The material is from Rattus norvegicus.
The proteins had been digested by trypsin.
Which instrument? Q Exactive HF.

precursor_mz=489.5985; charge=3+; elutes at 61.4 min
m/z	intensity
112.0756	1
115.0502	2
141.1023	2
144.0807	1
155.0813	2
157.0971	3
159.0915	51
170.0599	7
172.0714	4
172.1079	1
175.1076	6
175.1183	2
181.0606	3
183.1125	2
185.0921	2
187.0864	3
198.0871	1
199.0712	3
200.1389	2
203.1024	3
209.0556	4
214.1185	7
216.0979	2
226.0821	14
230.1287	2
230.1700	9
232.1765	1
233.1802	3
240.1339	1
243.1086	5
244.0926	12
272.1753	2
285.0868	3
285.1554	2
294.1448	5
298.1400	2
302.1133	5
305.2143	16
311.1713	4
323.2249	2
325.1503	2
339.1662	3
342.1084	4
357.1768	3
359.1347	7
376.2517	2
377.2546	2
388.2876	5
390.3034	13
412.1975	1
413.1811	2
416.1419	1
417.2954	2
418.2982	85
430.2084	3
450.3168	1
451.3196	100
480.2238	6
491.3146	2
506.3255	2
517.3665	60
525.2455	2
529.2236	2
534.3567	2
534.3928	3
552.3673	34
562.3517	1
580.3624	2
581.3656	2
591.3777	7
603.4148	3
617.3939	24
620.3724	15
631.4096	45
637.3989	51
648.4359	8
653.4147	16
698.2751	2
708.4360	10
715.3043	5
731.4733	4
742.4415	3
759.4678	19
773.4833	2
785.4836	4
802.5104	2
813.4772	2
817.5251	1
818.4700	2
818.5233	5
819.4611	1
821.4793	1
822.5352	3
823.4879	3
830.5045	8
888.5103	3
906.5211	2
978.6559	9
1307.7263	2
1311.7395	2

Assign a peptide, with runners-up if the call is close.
{"ENIWDGVTTK[+304.2071]": "99%"}

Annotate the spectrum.
451.32  y1
552.37  y2
653.41  y3
244.09  b2
357.18  b3
715.30  b6
534.36  y2-H2O
906.52  y6-H2O
226.08  b2-H2O
339.17  b3-H2O
525.25  b4-H2O
698.28  b6-NH3
216.10  a2
359.13  WDG internal
159.09  imm W
305.21  cleaved tag

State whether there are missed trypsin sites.
Zero.

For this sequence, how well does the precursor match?
Referenced to the computed m/z of 489.5985, the error is -0.1 ppm.

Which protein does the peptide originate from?
Protein kinase C beta type (Prkcb, P68403), residues 490 to 499; it is shared, with other genes numbering 1.

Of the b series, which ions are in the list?
b2, b3 and b6.